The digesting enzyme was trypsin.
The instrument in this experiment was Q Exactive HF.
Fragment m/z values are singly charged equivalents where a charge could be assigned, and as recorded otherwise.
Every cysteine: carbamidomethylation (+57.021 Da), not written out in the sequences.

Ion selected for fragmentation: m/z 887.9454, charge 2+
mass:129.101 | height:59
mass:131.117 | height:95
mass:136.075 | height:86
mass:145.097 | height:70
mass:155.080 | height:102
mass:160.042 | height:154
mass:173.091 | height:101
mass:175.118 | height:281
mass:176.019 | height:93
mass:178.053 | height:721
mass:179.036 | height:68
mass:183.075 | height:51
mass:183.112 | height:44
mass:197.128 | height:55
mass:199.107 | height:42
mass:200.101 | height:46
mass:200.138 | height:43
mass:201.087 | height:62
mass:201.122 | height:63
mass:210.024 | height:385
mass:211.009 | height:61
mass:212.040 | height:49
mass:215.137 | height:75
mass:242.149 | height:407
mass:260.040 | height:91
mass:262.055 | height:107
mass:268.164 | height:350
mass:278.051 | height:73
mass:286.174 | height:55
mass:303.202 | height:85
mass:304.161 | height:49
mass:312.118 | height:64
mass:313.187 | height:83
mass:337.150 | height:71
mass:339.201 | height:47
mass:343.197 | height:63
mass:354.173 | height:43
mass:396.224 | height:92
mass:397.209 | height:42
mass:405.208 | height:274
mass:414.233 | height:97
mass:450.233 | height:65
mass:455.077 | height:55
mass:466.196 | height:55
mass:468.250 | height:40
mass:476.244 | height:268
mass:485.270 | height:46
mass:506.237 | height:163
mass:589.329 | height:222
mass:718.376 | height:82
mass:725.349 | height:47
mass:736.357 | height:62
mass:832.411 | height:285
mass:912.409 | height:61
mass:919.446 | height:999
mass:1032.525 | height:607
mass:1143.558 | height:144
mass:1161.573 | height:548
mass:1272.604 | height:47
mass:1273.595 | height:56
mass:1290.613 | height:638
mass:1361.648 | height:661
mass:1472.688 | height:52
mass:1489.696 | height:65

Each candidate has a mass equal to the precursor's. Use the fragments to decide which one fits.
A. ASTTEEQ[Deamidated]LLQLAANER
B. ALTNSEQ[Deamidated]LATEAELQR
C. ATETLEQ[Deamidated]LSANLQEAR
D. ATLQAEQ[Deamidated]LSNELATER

Candidate D. Series b and y, matched ions: 2 for A, 4 for B, 2 for C and 17 for D.

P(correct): 99%
Annotation:
145.10 → a2
155.08 → b2-H2O
173.09 → b2
175.12 → y1
183.08 → int AE-H2O
183.11 → int LS-H2O
197.13 → int TL-H2O
200.10 → int QA
201.09 → int AE
201.12 → int LS
215.14 → int TL
242.15 → int LQ
268.16 → b3-H2O
286.17 → b3
304.16 → y2
313.19 → int LQA
343.20 → int TLQ
396.22 → b4-H2O
397.21 → b4-NH3
405.21 → y3
414.23 → b4
476.24 → y4
485.27 → b5
589.33 → y5
718.38 → y6
725.35 → b7-H2O
736.36 → y13-H2O++
832.41 → y7
919.45 → y8
1032.53 → y9
1143.56 → y10-H2O
1161.57 → y10
1272.60 → y11-H2O
1273.60 → y11-NH3
1290.61 → y11
1361.65 → y12
1472.69 → y13-NH3
1489.70 → y13